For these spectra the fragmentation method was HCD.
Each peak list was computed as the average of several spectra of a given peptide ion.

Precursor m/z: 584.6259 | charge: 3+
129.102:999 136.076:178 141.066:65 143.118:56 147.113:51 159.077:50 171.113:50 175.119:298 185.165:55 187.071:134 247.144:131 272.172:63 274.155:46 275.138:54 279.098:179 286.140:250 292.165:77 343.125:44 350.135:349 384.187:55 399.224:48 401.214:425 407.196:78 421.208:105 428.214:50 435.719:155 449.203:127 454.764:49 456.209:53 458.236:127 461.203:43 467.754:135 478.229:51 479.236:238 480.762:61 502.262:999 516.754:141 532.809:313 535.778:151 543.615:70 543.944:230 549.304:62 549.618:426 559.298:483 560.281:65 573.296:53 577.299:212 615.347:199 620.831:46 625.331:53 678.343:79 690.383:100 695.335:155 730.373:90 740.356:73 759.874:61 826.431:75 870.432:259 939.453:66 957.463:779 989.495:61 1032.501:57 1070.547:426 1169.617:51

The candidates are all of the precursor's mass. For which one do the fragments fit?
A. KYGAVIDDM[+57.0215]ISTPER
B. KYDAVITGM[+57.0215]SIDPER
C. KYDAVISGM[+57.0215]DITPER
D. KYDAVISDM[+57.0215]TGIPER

Final answer: C, KYDAVISGM[+57.0215]DITPER. How many b and y ions match? 4 for A, 7 for B, 10 for C and 7 for D.

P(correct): 98%
Labelled peaks: 175.119: y_1, 401.214: y_3, 502.262: y_4, 615.347: y_5, 730.373: y_6, 292.165: b_2, 407.196: b_3, 478.229: b_4, 577.299: b_5, 690.383: b_6, 384.187: y_3-NH3, 274.155: b_2-H2O, 275.138: b_2-NH3, 461.203: b_4-NH3, 549.304: a_5, 143.118: internal AV-CO, 159.077: internal DA-CO, 171.113: internal AV, 187.071: internal DA, 279.098: internal YD, 286.140: internal DAV, 350.135: internal YDA, 399.224: internal DAVI, 449.203: internal YDAV, 136.076: imm(Y)